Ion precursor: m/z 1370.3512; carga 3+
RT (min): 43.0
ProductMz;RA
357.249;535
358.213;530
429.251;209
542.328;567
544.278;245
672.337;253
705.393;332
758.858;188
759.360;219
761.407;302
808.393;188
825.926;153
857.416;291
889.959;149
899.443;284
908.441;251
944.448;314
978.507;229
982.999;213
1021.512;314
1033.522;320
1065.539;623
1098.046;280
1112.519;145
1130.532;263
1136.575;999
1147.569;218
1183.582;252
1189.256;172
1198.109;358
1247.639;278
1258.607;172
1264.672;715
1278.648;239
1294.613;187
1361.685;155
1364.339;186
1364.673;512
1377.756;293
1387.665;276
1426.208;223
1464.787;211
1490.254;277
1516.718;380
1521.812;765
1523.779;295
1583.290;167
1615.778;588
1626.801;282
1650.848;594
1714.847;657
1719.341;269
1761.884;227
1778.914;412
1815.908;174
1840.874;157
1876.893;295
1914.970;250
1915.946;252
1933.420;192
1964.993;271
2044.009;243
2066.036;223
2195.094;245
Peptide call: MLLADQGQSWKEEVVTVETWQEGSLKASC(cam)LYGQLPK, secure, 99%
PTMs: carbamidomethylation on C29; Molecular formula: C182H286N46O58S2; Bonds covered: 29 of 35; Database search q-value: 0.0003; Organism: Homo sapiens; Order taken from the database: M1-L3, G7-Q8, C29-L30, G32-Q33, P35-K36
Interpreted peaks: 357.249 [y(3) +LPK] | 542.328 [y(5) +GQ] | 705.393 [y(6) +Y] | 978.507 [y(8) +C(cam)L] | 1065.539 [y(9) +S] | 1136.575 [y(10) +A] | 1264.672 [y(11) +K] | 1377.756 [y(12) +L] | 1464.787 [y(13) +S] | 1521.812 [y(14) +G] | 761.407 [y(14)²⁺] | 1650.848 [y(15) +E] | 825.926 [y(15)²⁺] | 1778.914 [y(16) +Q] | 889.959 [y(16)²⁺] | 1964.993 [y(17) +W] | 982.999 [y(17)²⁺] | 2066.036 [y(18) +T] | 1033.522 [y(18)²⁺] | 2195.094 [y(19) +E] | 1098.046 [y(19)²⁺] | 1147.569 [y(20)²⁺ +V] | 1198.109 [y(21)²⁺ +T] | 1247.639 [y(22)²⁺ +V] | 1361.685 [y(24)²⁺ +EV] | 1426.208 [y(25)²⁺ +E] | 1490.254 [y(26)²⁺ +K] | 1583.290 [y(27)²⁺ +W] | 1626.801 [y(28)²⁺ +S] | 1719.341 [y(30)²⁺ +GQ] | 1840.874 [y(32)²⁺ +DQ] | 358.213 [b(3) +MLL] | 429.251 [b(4) +A] | 544.278 [b(5) +D] | 672.337 [b(6) +Q] | 857.416 [b(8) +GQ] | 944.448 [b(9) +S] | 1130.532 [b(10) +W] | 1258.607 [b(11) +K] | 1387.665 [b(12) +E] | 1516.718 [b(13) +E] | 758.858 [b(13)²⁺] | 1615.778 [b(14) +V] | 808.393 [b(14)²⁺] | 1714.847 [b(15) +V] | 1815.908 [b(16) +T] | 908.441 [b(16)²⁺] | 1914.970 [b(17) +V] | 2044.009 [b(18) +E] | 1294.613 [b(22)²⁺] | 1876.893 [b(33)²⁺] | 1933.420 [b(34)²⁺ +L] | 1761.884 [y(16)-NH3] | 1112.519 [b(10)-H2O] | 899.443 [b(16)-H2O²⁺] | 1364.339 [parent-H2O³⁺] | 1364.673 [parent-NH3³⁺] | 759.360 [b(13)²⁺ isotope]

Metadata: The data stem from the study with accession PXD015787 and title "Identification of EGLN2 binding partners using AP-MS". Sample species: Homo sapiens. Proteolysis: trypsin. Instrument = Q Exactive; fragmentation = HCD.